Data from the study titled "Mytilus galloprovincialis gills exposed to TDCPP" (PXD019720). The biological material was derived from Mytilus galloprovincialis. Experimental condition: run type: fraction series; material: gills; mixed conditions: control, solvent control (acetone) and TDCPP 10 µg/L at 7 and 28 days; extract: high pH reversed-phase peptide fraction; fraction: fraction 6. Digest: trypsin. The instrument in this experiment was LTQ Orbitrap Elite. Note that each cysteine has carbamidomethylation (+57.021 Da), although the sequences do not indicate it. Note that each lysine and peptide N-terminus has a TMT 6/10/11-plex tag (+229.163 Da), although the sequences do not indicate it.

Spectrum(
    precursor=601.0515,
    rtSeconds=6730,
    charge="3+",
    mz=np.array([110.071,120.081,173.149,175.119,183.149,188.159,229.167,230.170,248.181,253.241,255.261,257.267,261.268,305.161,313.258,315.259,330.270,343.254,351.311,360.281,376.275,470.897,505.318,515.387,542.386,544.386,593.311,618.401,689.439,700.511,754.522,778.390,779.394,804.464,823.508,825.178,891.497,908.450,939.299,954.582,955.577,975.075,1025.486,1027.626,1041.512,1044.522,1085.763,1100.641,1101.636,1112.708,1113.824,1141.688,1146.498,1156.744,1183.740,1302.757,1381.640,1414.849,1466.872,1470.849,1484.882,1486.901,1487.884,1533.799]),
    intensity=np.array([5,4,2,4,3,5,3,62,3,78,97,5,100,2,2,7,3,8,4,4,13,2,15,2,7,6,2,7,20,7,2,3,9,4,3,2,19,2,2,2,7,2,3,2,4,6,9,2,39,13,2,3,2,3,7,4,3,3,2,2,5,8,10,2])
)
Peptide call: LKPISDAIEK
Reliability: near certain, 99%
Modifications: only the fixed ones
Molecular formula: C74[13C]12H148N15[15N]3O22
Calculated monoisotopic mass: 1800.1329 Da
Matched intensity: 33%
Cleavages seen: 8 of 9
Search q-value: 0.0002
Measured neutral mass: 1800.133 Da
Peak identities: {"y1+": 376.275, "y2+": 505.318, "y3+": 618.401, "y4+": 689.439, "y5+": 804.464, "y6+": 891.497, "y8+": 1101.636, "b1+": 343.254, "b2+": 700.511, "b6+": 1112.708, "b7+": 1183.740, "a1+": 315.259, "cleaved tag": 230.170}